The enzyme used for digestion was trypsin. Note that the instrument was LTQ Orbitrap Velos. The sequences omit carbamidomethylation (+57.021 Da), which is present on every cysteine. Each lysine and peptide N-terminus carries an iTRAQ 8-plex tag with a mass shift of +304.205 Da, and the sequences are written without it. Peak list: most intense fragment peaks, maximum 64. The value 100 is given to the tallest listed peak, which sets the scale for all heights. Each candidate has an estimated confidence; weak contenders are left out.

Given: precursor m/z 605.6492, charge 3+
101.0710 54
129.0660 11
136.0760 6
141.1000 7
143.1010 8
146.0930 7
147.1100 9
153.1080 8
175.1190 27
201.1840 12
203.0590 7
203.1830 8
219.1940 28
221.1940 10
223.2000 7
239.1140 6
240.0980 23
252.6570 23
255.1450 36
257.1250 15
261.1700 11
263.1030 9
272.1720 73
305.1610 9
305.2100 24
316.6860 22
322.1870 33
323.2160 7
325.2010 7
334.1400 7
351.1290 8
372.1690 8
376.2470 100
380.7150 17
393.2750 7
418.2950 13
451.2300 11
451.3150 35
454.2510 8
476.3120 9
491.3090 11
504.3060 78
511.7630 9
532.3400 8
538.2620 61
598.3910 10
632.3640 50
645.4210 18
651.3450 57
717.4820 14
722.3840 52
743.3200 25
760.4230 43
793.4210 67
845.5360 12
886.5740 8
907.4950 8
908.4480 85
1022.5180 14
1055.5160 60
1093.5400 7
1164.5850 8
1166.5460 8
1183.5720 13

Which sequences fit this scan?
AQQQFDAALSEFR, probability 0.99

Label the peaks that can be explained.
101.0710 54 imm. Q
129.0660 11 n/a
136.0760 6 n/a
141.1000 7 n/a
143.1010 8 n/a
146.0930 7 n/a
147.1100 9 n/a
153.1080 8 n/a
175.1190 27 y1
201.1840 12 n/a
203.0590 7 n/a
203.1830 8 n/a
219.1940 28 n/a
221.1940 10 n/a
223.2000 7 n/a
239.1140 6 n/a
240.0980 23 n/a
252.6570 23 n/a
255.1450 36 n/a
257.1250 15 int. QQ
261.1700 11 n/a
263.1030 9 int. FD
272.1720 73 n/a
305.1610 9 y2-NH3
305.2100 24 whole tag
316.6860 22 n/a
322.1870 33 y2
323.2160 7 n/a
325.2010 7 n/a
334.1400 7 int. FDA
351.1290 8 n/a
372.1690 8 n/a
376.2470 100 b1
380.7150 17 n/a
393.2750 7 n/a
418.2950 13 n/a
451.2300 11 y3
451.3150 35 n/a
454.2510 8 n/a
476.3120 9 a2
491.3090 11 n/a
504.3060 78 b2
511.7630 9 n/a
532.3400 8 n/a
538.2620 61 y4
598.3910 10 n/a
632.3640 50 b3
645.4210 18 n/a
651.3450 57 y5
717.4820 14 n/a
722.3840 52 y6
743.3200 25 n/a
760.4230 43 b4
793.4210 67 y7
845.5360 12 n/a
886.5740 8 n/a
907.4950 8 b5
908.4480 85 y8
1022.5180 14 b6
1055.5160 60 y9
1093.5400 7 n/a
1164.5850 8 b8
1166.5460 8 y10-NH3
1183.5720 13 y10

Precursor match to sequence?
Referenced to the computed m/z of 605.6495, the error is -0.4 ppm.

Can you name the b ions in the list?
b1, b2, b3, b4, b5, b6 and b8.